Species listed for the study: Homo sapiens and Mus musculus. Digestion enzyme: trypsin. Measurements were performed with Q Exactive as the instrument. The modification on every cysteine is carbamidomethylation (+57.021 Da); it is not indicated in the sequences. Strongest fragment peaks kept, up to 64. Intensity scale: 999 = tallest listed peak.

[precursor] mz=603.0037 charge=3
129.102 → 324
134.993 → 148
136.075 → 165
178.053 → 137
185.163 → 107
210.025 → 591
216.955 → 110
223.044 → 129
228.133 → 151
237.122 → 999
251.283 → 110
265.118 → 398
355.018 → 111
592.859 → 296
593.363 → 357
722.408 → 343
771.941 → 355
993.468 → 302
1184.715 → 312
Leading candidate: TYVGAMPGKIIQCLKK, tentative, 60%; else none of these, tentative, 40%
Matched peaks: 1184.715 = y10 | 592.859 = y10^2+ | 722.408 = y13^2+ | 771.941 = y14^2+ | 265.118 = b2 | 129.102 = y1-H2O | 237.122 = a2 | 228.133 = int(VGA) | 136.075 = immonium Y | 593.363 = y10^2+ isotope